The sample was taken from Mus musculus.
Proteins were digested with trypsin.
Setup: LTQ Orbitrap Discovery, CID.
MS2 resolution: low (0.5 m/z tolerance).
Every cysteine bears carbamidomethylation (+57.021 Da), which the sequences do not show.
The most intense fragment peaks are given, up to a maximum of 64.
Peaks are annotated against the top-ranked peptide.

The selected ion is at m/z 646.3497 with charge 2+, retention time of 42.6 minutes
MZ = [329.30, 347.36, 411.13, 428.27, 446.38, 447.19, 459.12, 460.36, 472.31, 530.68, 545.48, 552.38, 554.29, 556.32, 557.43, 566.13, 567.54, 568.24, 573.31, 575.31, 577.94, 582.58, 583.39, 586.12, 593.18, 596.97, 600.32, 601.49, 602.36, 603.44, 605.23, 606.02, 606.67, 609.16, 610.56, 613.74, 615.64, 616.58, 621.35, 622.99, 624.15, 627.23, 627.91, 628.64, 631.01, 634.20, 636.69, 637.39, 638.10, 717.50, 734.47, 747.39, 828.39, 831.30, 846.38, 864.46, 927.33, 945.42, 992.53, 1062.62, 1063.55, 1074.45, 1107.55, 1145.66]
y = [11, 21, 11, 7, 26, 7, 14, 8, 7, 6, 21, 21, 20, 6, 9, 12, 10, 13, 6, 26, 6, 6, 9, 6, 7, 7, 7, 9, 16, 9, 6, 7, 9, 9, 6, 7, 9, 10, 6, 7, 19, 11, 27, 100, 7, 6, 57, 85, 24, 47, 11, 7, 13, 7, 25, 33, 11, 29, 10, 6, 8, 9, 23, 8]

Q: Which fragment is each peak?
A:
mz,ion
347.36,y3
446.38,y4
545.48,y5
717.50,y7
864.46,y8
992.53,y9
1107.55,y10
554.29,y10²⁺
575.31,b5
747.39,b7
846.38,b8
945.42,b9
1074.45,b10
1145.66,b11
329.30,y3-H2O
411.13,b4-NH3
557.43,b5-H2O
828.39,b8-H2O
637.39,parent-H2O²⁺
447.19,y4 isotope

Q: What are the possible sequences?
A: ALDQFATVVEAK, near certain, 99%